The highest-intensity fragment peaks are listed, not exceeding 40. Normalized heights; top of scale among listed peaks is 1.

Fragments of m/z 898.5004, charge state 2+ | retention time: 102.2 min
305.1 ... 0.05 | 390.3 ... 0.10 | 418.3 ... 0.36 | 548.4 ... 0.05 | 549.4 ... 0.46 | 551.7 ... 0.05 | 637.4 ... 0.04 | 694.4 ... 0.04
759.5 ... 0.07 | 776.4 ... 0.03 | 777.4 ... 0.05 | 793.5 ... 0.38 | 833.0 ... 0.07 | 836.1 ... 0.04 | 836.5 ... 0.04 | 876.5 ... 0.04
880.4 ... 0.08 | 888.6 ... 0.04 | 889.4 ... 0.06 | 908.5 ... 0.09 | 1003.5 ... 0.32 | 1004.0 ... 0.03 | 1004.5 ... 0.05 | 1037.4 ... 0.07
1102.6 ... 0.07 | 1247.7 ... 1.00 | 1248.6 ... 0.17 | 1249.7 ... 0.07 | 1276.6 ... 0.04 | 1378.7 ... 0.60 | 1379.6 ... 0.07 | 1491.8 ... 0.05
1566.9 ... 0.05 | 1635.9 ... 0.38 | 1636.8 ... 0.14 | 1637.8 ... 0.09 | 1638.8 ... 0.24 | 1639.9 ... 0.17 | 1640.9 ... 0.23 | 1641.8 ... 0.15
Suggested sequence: (tmtpro)-LMPIEDVFTITGR
Estimated probability: 99%
Modified residues: a TMTpro tag on the N-terminus | Formula: C75[13C]7H135N17[15N]2O23S | Mass error: -0.7 ppm | Share of listed intensity explained: 65% | Bonds covered: 7 of 12 | Protein match: Elongation factor Tu (tuf, A0A291QDM5) | Protein's organism: Streptomyces formicae | Observed mass: 1794.986 Da | Specificity: one end was not made by the enzyme
Interpreted peaks: 1247.7: y11, 1378.7: y12, 549.4: b2, 793.5: y7, 418.3: b1, 1003.5: b6, 1248.6: y11 isotope, 390.3: a1, 908.5: y8, 1037.4: y9, 759.5: b4, 1102.6: b7, 1379.6: y12 isotope, 1249.7: b8, 889.4: parent-H2O++, 694.4: y6, 888.6: b5, 776.4: y7-NH3

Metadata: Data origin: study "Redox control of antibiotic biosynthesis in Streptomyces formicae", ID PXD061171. The analysed material came from Streptomyces formicae. Sample details: material: whole-cell biomass; medium: SFM agar; time: 5 days growth. Proteins were subjected to digestion with trypsin. Instrument used: Orbitrap Eclipse. Fragmentation used: CID. Expect fragment mass errors of up to 0.5 m/z.